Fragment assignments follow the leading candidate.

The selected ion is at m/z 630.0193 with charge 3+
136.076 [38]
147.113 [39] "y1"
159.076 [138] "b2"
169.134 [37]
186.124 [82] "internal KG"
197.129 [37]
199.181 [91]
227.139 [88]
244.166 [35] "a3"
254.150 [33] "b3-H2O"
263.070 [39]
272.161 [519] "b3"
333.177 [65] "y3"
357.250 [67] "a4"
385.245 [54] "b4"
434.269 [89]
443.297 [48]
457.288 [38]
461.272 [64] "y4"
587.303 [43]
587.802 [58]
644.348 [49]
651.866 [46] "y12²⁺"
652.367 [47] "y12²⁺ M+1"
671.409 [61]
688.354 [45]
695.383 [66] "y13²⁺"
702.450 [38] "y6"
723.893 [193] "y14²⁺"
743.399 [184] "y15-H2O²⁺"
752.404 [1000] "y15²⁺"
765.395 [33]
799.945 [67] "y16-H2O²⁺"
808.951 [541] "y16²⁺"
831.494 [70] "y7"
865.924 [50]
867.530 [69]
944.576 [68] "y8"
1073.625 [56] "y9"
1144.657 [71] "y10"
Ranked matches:
1) TGLIGGSGTAEIELKKGEK, probability 99%
Calculated mass: 1887.0313 Da | Precursor mass error: +2.5 ppm | Matched intensity: 79% | Backbone bonds with an ion: 14 of 18 | Residues the ladder does not order: T1-G2, G8-T9, L14-K15, G17-E18

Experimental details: The sample was taken from Drosophila melanogaster. Experimental condition: strain: S2R+; material: cells; genotype: control knockdown (lacZ dsRNA). Digestion enzyme: trypsin. Fragmentation: HCD; instrument: Q Exactive Plus.